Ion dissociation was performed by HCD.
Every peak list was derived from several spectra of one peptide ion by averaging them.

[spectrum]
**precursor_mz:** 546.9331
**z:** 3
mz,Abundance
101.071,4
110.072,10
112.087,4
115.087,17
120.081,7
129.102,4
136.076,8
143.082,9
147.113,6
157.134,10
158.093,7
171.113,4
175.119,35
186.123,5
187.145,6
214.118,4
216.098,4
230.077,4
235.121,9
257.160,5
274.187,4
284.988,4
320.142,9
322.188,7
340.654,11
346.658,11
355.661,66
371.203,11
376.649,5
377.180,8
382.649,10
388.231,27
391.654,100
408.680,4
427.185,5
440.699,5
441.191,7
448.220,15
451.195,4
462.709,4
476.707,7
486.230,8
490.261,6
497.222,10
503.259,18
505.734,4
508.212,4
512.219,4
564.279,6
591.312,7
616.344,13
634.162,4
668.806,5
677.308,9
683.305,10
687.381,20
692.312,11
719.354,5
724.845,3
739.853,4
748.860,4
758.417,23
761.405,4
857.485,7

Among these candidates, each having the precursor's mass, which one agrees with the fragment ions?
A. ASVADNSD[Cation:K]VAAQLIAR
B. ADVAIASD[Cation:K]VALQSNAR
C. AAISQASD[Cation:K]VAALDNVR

C (AAISQASD[Cation:K]VAALDNVR).

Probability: 0.99
Interpreted peaks: 175.12 = y1 +R, 274.19 = y2 +V, 388.23 = y3 +N, 503.26 = y4 +D, 616.34 = y5 +L, 687.38 = y6 +A, 758.42 = y7 +A, 857.49 = y8 +V, 505.73 = y9^2 +D[Cation:K], 692.31 = y13^2, 748.86 = y14^2 +I, 143.08 = b2 +AA, 158.09 = y1-NH3, 257.16 = y2-NH3, 371.20 = y3-NH3, 486.23 = y4-NH3, 497.22 = y9-NH3^2, 739.85 = y14-H2O^2, 115.09 = a2, 101.07 = imm(Q), 112.09 = imm(R-NH3)